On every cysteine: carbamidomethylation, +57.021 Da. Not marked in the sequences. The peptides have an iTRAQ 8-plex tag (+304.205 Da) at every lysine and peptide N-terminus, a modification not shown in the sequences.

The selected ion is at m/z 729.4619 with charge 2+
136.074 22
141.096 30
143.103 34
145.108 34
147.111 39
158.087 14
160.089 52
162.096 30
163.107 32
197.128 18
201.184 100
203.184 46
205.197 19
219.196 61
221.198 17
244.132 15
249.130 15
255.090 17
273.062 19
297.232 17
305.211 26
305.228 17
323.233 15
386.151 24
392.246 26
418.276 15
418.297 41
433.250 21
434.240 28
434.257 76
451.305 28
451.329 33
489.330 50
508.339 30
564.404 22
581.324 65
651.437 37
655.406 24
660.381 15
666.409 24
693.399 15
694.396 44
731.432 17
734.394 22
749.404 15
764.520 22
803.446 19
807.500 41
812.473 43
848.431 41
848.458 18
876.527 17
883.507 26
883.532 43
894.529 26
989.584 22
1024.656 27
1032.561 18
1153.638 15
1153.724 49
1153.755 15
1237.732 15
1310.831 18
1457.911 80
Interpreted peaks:
| m/z | ion |
|---|---|
| 564.404 | y2 |
| 651.437 | y3 |
| 764.520 | y4 |
| 434.257 | b1 |
| 581.324 | b2 |
| 807.500 | b4 |
| 894.529 | b5 |
| 666.409 | a3 |
| 305.211 | cleaved tag |
First choice: EFILSLK
Confidence: 0.98
Chemical formula: C55[13C]14H116N14[15N]2O17; Calculated monoisotopic mass: 1456.9115 Da; Precursor error: -1.5 ppm; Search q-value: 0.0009; Protein's organism: Mus musculus; Precursor neutral mass: 1456.909 Da

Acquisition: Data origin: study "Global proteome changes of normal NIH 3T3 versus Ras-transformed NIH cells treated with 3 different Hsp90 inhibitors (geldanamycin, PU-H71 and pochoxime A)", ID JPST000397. The sample derives from Mus musculus. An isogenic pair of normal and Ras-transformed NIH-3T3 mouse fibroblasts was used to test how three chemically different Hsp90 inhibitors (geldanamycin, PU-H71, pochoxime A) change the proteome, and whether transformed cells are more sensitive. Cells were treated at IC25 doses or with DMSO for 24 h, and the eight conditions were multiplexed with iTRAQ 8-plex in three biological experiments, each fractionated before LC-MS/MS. Conditions of this sample: material: cultured fibroblast cells; time: 24 h treatment; medium: DMEM with 10% fetal bovine serum; mixed in run: normal NIH-3T3 and Ras-transformed NIH-3T3 cells treated with vehicle (DMSO), geldanamycin, PU-H71 or pochoxime A. The digestion used trypsin. Measured on TripleTOF 5600.